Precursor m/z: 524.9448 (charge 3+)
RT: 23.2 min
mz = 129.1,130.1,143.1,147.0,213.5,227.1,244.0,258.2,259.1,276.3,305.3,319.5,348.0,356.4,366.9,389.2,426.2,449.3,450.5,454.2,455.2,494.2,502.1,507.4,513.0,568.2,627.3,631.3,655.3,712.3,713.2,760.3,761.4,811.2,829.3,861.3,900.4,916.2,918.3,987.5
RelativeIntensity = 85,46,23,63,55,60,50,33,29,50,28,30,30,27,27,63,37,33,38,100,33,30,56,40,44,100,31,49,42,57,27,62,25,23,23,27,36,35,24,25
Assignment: SRPINSGTEEILEK
Match probability: 99%
Chemical formula: C66H113N19O25
Monoisotopic mass: 1571.8155 Da
Error: -1.9 ppm
Backbone bonds with an ion: 11 of 13
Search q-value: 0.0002
Interpreted peaks: 147.0: y1; 276.3: y2; 389.2: y3; 502.1: y4; 631.3: y5; 760.3: y6; 861.3: y7; 918.3: y8; 244.0: b2; 454.2: b4; 568.2: b5; 655.3: b6; 712.3: b7; 356.4: b7++; 129.1: y1-H2O; 987.5: y9-H2O; 348.0: b7-H2O++ or b7-NH3++; 455.2: b4 isotope; 713.2: b7 isotope; 761.4: y6 isotope

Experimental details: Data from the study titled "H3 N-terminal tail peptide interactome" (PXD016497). The sample analysed here came from Xenopus laevis. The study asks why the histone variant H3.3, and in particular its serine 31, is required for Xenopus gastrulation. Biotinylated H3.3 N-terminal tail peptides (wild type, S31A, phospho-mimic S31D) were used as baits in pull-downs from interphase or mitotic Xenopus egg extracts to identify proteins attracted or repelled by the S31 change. Conditions of this sample: material: egg extract; extract: biotinylated H3.3 N-terminal tail peptide pull-down, streptavidin beads. Cleavage enzyme: trypsin. Spectra were recorded on Orbitrap Fusion using HCD fragmentation. Fragments were measured at unit resolution, so match them within 0.5 m/z.